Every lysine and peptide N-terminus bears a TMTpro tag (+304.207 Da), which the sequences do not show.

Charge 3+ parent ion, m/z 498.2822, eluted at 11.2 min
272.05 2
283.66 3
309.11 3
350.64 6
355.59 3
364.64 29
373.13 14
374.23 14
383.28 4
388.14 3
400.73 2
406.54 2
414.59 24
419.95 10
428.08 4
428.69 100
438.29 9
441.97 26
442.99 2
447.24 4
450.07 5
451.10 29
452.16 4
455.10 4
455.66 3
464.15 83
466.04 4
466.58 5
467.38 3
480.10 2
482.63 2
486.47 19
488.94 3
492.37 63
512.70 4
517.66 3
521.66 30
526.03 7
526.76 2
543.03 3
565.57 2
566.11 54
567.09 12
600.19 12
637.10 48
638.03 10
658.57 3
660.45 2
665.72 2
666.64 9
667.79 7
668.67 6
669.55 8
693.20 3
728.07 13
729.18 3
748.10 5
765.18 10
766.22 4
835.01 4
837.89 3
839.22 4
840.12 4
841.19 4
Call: HTGQQADK
P(correct): 0.99
Close rivals: none found
Modifications: only the fixed ones
Calculated monoisotopic mass: 1491.8291 Da
Share of listed intensity explained: 72%
Bond coverage: 7 of 7
Neutral mass: 1491.825 Da
Order taken from the database: none
Matched peaks:
* 364.64 = b4²⁺
* 374.23 = y4-H2O²⁺
* 419.95 = b5-NH3²⁺ or b5-H2O²⁺
* 428.69 = b5²⁺
* 441.97 = b1
* 442.99 = b1 iso1
* 451.10 = y1
* 452.16 = y1 iso1
* 464.15 = b6²⁺
* 492.37 = p-H2O³⁺
* 521.66 = b7²⁺
* 543.03 = b2
* 566.11 = y2
* 567.09 = y2 iso1
* 600.19 = b3
* 637.10 = y3
* 638.03 = y3 iso1
* 728.07 = b4
* 729.18 = b4 iso1
* 765.18 = y4
* 766.22 = y4 iso1

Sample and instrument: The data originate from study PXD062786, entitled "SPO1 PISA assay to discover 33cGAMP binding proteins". The sample is from Bacillus phage SPO1. Sample details: material: phage-infected cell lysate; extract: soluble protein after heat treatment (PISA); multiplexed conditions: buffer control, 3′3′-cGAMP 200 µM, 3′3′-cGG 200 µM; heat gradient 48–58 °C. Proteins were cut into peptides with trypsin. Which instrument and fragmentation? Orbitrap Eclipse and CID. The fragment scans are low resolution (about ±0.5 m/z).